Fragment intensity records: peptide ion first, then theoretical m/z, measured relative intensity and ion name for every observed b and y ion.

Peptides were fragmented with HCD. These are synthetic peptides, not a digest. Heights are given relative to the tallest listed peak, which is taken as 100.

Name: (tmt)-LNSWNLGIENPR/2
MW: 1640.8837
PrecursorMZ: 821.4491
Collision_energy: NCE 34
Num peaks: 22
175.119 43 y1
272.172 88 y2
343.254 71 b1
386.215 64 y3
457.297 61 b2
515.257 15 y4
544.329 58 b3
628.341 10 y5
650.326 2 y11++
685.363 36 y6
730.409 44 b4
798.447 27 y7
844.451 100 b5
912.490 39 y8
957.536 39 b6
1014.557 99 b7
1098.569 32 y9
1127.641 23 b8
1185.601 37 y10
1256.684 20 b9
1299.644 70 y11
1370.727 13 b10

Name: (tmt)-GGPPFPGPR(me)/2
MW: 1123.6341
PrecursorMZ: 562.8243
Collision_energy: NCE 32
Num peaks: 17
189.135 15 y1
286.187 4 y2
287.192 17 b1
343.209 4 y3
344.213 33 b2
391.221 6 y7++
440.262 20 y4
441.266 14 b3
538.319 2 b4
587.330 2 y5
684.383 11 y6
685.387 100 b5
781.436 13 y7
782.440 5 b6
838.457 9 y8
839.461 28 b7
936.514 3 b8

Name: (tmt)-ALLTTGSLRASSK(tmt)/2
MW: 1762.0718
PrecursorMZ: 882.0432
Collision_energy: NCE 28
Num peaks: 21
301.207 25 b1
376.276 21 y1
414.291 28 b2
463.308 4 y2
527.375 20 b3
550.340 4 y3
571.858 4 b9++
607.377 2 b10++
621.377 8 y4
628.423 9 b4
675.401 3 y11++
729.471 3 b5
731.943 5 y12++
777.478 4 y5
786.492 2 b6
873.524 100 b7
1034.616 7 y8
1135.663 11 y9
1236.711 21 y10
1349.795 14 y11
1462.879 16 y12

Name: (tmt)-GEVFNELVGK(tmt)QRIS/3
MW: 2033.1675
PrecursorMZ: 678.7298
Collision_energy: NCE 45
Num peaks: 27
106.050 1 y1
287.192 18 b1
375.235 7 y3
416.234 100 b2
430.779 1 y5++
459.290 3 y6++
503.294 7 y4
508.824 3 y7++
515.303 86 b3
565.366 8 y8++
662.371 46 b4
686.909 2 y10++
760.443 6 y11++
776.414 43 b5
809.978 2 y12++
830.477 3 b11++
860.552 2 y5
905.457 37 b6
917.573 15 y6
1016.641 10 y7
1018.541 11 b7
1117.609 4 b8
1129.725 5 y8
1174.631 2 b9
1258.768 3 y9
1372.811 2 y10
1519.879 2 y11

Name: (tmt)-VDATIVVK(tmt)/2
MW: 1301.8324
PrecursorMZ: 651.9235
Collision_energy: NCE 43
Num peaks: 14
329.239 32 b1
376.276 73 y1
444.266 100 b2
475.344 47 y2
515.303 35 b3
574.413 37 y3
616.350 82 b4
687.497 12 y4
729.434 51 b5
788.544 8 y5
828.503 32 b6
859.581 12 y6
927.571 9 b7
974.608 8 y7

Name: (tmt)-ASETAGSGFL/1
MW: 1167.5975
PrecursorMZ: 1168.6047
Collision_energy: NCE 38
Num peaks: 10
279.170 4 y2
301.207 66 b1
388.239 48 b2
517.282 100 b3
618.330 73 b4
689.367 34 b5
746.388 29 b6
833.420 17 b7
890.442 15 b8
1037.510 5 b9

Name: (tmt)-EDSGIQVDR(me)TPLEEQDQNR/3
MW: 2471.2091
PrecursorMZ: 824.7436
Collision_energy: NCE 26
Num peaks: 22
175.119 9 y1
359.213 10 b1
417.220 82 y3
474.240 35 b2
564.768 10 y9++
622.328 10 b9++
660.306 14 y5
672.852 21 b10++
700.350 100 y11++
731.377 10 b5
789.349 14 y6
807.398 6 y13++
842.441 32 b13++
859.436 7 b6
906.962 30 b14++
999.996 33 y17++
1028.505 96 b16++
1057.509 14 y18++
1073.531 45 b8
1128.528 14 y9
1149.556 10 b18++
1229.576 10 y10

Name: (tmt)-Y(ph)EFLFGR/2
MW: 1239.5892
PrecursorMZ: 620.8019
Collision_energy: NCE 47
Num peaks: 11
175.119 89 y1
232.140 36 y2
379.209 32 y3
473.200 46 b1
492.293 15 y4
602.242 100 b2
639.361 21 y5
749.311 57 b3
768.404 6 y6
862.395 10 b4
1066.485 2 b6

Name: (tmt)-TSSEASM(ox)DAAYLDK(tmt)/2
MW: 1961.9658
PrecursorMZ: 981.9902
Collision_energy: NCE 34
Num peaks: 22
331.218 17 b1
376.276 100 y1
418.250 11 b2
491.303 21 y2
505.282 9 b3
604.387 18 y3
634.325 26 b4
705.362 20 b5
767.450 19 y4
792.394 13 b6
838.487 11 y5
909.524 36 y6
939.429 2 b7
1024.551 7 y7
1054.456 8 b8
1125.493 3 b9
1196.530 4 b10
1258.619 1 y9
1329.656 2 y10
1359.594 3 b11
1472.678 1 b12
1587.705 4 b13

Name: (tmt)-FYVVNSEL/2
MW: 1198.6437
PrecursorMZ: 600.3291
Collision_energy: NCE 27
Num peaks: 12
132.102 14 y1
261.145 5 y2
348.177 4 y3
377.239 5 b1
462.219 4 y4
540.302 12 b2
561.288 7 y5
639.370 98 b3
738.439 100 b4
852.482 61 b5
939.514 26 b6
1068.556 15 b7